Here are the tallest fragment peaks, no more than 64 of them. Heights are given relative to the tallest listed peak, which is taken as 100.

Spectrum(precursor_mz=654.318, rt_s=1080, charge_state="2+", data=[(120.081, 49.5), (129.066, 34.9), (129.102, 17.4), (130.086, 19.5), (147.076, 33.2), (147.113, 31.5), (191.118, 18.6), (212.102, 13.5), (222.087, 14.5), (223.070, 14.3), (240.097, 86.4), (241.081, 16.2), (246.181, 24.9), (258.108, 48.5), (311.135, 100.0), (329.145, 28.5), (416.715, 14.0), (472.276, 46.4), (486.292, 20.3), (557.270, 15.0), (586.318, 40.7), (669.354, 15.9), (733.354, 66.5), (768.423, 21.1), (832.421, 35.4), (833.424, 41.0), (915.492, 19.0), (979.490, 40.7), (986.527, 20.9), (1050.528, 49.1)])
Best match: EQAFVM(ox)NPEVK
How sure: near certain
Competing matches: none in contention
Modified residues: oxidation on M6 | Elemental formula: C57H90N14O19S | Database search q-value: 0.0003
Fragment ions: imm F = 120.081 | y1-H2O = 129.102 | y1-NH3 = 130.086 | y1 = 147.113 | internal NP = 212.102 | b2-H2O = 240.097 | b2-NH3 = 241.081 | y2 = 246.181 | b2 = 258.108 | b3-H2O = 311.135 | b3 = 329.145 | y7^2 = 416.715 | y4 = 472.276 | b5-H2O = 557.270 | y5 = 586.318 | y6-CH4SO = 669.354 | y6 = 733.354 | y7-CH4SO = 768.423 | y7 = 832.421 | y8-CH4SO = 915.492 | y8 = 979.490 | y9-CH4SO = 986.527 | y9 = 1050.528

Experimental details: Recorded for this sample: material: biological traces on historical clothing; extract: SDS-PAGE single band, trypsin digest. Enzyme used for proteolysis: trypsin. Recorded on Orbitrap Astral.